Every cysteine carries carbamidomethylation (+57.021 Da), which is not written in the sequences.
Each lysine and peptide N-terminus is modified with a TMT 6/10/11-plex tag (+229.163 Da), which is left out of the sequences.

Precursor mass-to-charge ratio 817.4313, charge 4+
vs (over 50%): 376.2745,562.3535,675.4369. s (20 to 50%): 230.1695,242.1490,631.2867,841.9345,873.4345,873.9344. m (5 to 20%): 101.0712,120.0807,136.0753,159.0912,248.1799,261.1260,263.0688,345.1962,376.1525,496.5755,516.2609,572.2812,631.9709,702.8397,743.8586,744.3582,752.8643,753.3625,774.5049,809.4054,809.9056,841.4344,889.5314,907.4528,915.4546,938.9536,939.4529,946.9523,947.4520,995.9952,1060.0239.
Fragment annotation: 376.2745 [y1] | 562.3535 [y2] | 675.4369 [y3] | 774.5049 [y4] | 889.5314 [y5] | 516.2609 [b3] | 631.2867 [b4] | 572.2812 [b8^2+] | 752.8643 [b11^2+] | 809.4054 [b12^2+] | 873.4345 [b13^2+] | 938.9536 [b14^2+] | 743.8586 [b11-H2O^2+] | 242.1490 [int(LQ)] | 261.1260 [int(M(ox)L)] | 263.0688 [int(DM(ox))] | 376.1525 [int(DM(ox)L)] | 101.0712 [immonium Q] | 159.0912 [immonium W] | 230.1695 [cleaved tag] | 744.3582 [b11-H2O^2+ iso1] | 753.3625 [b11^2+ iso1] | 809.9056 [b12^2+ iso1] | 873.9344 [b13^2+ iso1] | 939.4529 [b14^2+ iso1]
Potential peptides:
  NGDDLRQDM(ox)LTLQMIQLM(ox)DVLWK - weak
  NGDDLRQDM(ox)LTLQM(ox)IQLMDVLWK - weak

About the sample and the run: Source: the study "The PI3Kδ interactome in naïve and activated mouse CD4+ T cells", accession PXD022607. Species sampled: Mus musculus. For digestion, trypsin was used. The fragmentation method was HCD, and the measurements were made on Q Exactive Plus.